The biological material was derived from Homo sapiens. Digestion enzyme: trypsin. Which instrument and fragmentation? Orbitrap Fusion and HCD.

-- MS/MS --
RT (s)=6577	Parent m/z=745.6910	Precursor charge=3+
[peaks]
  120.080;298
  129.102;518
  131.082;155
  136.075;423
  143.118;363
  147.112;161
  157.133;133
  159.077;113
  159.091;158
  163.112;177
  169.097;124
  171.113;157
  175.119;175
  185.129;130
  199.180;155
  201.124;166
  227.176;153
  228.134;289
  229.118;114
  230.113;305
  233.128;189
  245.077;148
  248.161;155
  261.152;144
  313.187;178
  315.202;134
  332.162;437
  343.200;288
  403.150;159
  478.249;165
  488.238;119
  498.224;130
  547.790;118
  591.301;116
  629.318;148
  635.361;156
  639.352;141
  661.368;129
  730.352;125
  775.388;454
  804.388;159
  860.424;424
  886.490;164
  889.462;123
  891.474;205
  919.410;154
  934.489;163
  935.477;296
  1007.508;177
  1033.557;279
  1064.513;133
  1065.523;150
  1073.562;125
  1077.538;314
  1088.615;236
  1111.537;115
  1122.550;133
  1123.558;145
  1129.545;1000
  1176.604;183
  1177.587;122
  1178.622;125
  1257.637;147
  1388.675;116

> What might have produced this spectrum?
1. GTEDLPYAMKPIDYYTETK - firm

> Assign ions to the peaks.
147.112 y1, 248.161 y2, 478.249 y4, 804.388 y6, 919.410 y7, 1129.545 y9, 1257.637 y10, 629.318 y10++, 1388.675 y11, 730.352 y12++, 860.424 y14++, 159.077 b2, 403.150 b4, 129.102 y1-H2O, 1111.537 y9-H2O, 498.224 b5-H2O, 131.082 a2, 332.162 int(PYA), 591.301 int(PYAMK), 136.075 imm(Y)